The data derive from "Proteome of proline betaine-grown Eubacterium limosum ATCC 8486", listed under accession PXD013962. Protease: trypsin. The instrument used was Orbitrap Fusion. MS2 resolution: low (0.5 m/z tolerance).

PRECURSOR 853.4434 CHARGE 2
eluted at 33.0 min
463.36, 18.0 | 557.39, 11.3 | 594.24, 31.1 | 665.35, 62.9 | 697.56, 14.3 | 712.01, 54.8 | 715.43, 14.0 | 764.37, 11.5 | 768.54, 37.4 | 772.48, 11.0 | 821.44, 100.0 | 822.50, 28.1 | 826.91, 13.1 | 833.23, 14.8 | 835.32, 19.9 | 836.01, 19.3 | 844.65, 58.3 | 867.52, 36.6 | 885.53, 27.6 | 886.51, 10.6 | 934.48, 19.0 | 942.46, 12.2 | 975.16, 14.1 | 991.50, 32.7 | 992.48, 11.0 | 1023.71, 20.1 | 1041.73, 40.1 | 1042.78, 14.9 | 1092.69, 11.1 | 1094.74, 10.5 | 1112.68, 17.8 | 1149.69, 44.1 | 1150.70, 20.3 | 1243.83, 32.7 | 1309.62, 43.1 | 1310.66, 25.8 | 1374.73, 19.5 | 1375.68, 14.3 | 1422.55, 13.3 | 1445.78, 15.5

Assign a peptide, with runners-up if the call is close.
  GIIIC[Carbamidomethyl]GTGLGVAMMANK | firm

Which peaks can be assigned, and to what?
463.36: y4, 557.39: b5, 594.24: y5, 665.35: y6, 697.56: b7-H2O, 712.01: y14^2, 715.43: b7, 764.37: y7, 768.54: y15^2, 772.48: b8, 821.44: y8, 822.50: y8+i, 844.65: parent-H2O^2, 867.52: b9-H2O, 885.53: b9, 886.51: b9+i, 934.48: y9, 942.46: b10, 991.50: y10, 992.48: y10+i, 1041.73: b11, 1042.78: b11+i, 1092.69: y11, 1094.74: b12-H2O, 1112.68: b12, 1149.69: y12, 1150.70: y12+i, 1243.83: b13, 1309.62: y13, 1310.66: y13+i, 1374.73: b14, 1375.68: b14+i, 1445.78: b15